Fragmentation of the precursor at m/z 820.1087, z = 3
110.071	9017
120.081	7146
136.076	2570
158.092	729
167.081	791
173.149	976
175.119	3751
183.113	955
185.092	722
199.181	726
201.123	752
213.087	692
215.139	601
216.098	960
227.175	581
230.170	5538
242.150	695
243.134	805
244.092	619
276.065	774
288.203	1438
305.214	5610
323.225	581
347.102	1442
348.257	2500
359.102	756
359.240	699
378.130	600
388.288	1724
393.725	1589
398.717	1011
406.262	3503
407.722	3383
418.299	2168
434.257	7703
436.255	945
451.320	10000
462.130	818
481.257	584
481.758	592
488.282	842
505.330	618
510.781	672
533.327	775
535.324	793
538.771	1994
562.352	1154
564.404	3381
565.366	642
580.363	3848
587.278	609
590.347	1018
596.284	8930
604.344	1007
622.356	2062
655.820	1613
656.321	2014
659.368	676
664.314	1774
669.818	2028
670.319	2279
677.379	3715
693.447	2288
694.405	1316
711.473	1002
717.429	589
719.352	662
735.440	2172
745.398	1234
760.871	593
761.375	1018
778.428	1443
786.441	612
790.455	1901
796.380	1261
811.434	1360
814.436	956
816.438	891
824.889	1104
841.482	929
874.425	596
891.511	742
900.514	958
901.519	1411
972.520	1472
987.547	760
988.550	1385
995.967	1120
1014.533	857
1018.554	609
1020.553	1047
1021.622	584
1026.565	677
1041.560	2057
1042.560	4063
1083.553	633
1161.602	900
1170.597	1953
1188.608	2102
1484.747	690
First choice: [+304.2071]-EVGSHFDDFVTNLIEK[+304.2071]
How sure: 99%
Mods: a TMTpro tag on the N-terminus and a TMTpro tag on K16 | Molecular formula: C99[13C]14H174N22[15N]4O34 | Error: +0.2 ppm | Intensity explained: 51% | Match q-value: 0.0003 | From protein: Sterol O-acyltransferase 1 (SOAT1, P35610) | Species: Homo sapiens | Order not shown by the fragments: T11-L13
Explained peaks: H immonium at 110.07; F immonium at 120.08; internal VT-H2O at 183.11; internal LI-CO at 199.18; internal VT at 201.12; internal IE-CO at 215.14; internal TN at 216.10; internal LI at 227.18; internal IE at 243.13; cleaved tag at 305.21; internal FDD at 378.13; b5-H2O++ at 398.72; a1 at 406.26; b5++ at 407.72; b1 at 434.26; y1 at 451.32; b6++ at 481.26; b6++ 13C at 481.76; a2 at 505.33; b2 at 533.33; b7++ at 538.77; a3 at 562.35; y2 at 580.36; b8-H2O++ at 587.28; b3 at 590.35; b8++ at 596.28; b4-H2O at 659.37; b9++ at 669.82; b9++ 13C at 670.32; b4 at 677.38; y3 at 693.45; b10++ at 719.35; b11-H2O++ at 760.87; b11-H2O++ 13C at 761.38; a5 at 786.44; b5 at 814.44; y6 at 1021.62
Likely also present: [+304.2071]-LFEFMHETHDGVQDMAC[+57.0215]DTFIK[+304.2071], charge 4, m/z 820.65; its peaks: y2 at 564.40; b2 at 565.37; b3 at 694.41; y3 at 711.47; b4 at 841.48; b5 at 972.52

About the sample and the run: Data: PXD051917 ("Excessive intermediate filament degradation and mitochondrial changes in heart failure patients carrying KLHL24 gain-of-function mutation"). Taxonomy: Homo sapiens. Proteins were proteolysed with trypsin. Precursors were fragmented using HCD; instrument: Orbitrap Exploris 480.